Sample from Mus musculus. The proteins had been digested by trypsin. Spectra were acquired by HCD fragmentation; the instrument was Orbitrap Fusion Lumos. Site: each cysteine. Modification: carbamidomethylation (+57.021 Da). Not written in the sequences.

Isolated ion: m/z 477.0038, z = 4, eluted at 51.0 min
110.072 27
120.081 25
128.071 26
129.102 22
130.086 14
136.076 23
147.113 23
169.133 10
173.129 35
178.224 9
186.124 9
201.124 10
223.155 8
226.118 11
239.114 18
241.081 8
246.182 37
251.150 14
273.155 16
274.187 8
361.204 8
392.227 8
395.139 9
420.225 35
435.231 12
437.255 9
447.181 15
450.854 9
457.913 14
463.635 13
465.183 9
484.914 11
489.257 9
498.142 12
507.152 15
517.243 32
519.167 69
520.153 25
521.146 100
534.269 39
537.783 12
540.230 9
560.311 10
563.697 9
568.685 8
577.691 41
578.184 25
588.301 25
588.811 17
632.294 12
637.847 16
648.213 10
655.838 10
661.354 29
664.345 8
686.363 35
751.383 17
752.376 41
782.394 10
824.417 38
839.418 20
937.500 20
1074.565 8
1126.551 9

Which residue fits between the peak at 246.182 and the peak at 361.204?
Observed difference: 115.022. Matching residue: aspartate (D). Residue mass: 115.027.

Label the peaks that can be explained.
110.072 -> immonium H, 120.081 -> immonium F, 129.102 -> y1-18, 130.086 -> y1-17, 136.076 -> immonium Y, 147.113 -> y1, 173.129 -> internal VT-28, 186.124 -> b2, 201.124 -> internal VT, 223.155 -> internal HI-28, 239.114 -> internal TH, 246.182 -> y2, 251.150 -> internal HI, 273.155 -> b3, 361.204 -> y3, 392.227 -> a4, 420.225 -> b4, 457.913 -> y12^3, 517.243 -> b5-17, 534.269 -> b5, 537.783 -> y9^2, 560.311 -> y5, 588.301 -> y10^2, 637.847 -> y11^2, 661.354 -> y6, 664.345 -> b12-18^2, 686.363 -> y12^2, 824.417 -> y7, 937.500 -> y8, 1074.565 -> y9

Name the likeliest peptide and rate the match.
KGSFNPVTHIYTAQDVK
Reliability: 99%
Also possible: none in contention

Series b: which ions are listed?
b2, b3, b4 and b5.

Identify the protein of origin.
Beta-hexosaminidase subunit alpha (Hexa, P29416), residues 224 to 240.

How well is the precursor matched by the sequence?
The expected m/z is 477.0021, making the error +3.6 ppm.

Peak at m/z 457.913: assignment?
Peak m/z 457.913 -> y12^3: the last 12 residues (PVTHIYTAQDVK), charge 3+.